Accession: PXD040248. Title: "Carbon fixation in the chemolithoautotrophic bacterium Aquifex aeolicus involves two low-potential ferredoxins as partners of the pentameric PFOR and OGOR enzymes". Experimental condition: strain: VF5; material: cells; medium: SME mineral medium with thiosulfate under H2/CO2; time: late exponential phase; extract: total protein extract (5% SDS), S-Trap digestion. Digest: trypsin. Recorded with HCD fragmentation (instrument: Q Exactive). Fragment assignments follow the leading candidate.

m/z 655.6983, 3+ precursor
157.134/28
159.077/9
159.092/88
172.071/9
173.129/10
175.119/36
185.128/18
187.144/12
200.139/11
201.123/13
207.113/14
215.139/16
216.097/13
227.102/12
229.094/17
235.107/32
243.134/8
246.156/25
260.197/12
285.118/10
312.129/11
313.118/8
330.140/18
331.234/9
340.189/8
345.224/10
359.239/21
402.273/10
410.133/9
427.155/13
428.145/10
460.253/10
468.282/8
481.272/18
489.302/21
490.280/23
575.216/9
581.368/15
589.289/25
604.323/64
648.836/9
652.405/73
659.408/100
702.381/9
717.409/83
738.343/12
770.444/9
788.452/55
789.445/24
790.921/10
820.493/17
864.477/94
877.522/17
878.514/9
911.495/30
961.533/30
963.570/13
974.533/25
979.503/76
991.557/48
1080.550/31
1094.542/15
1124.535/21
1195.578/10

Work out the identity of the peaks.
260.197 is y(2) +LK | 331.234 is y(3) +A | 402.273 is y(4) +A | 489.302 is y(5) +S | 659.408 is y(7) +GL | 788.452 is y(8) +E | 974.533 is y(9) +W | 468.282 is b(4) | 581.368 is b(5) +L | 652.405 is b(6) +A | 820.493 is b(8) +PA | 877.522 is b(9) +G | 991.557 is b(10) +N | 770.444 is y(8)-H2O | 648.836 is y(13)-NH3 2+ | 963.570 is a(10) | 340.189 is int PEI | 159.092 is immonium W

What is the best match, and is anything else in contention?
KPEILAPAGNWEGLSAALK (99%)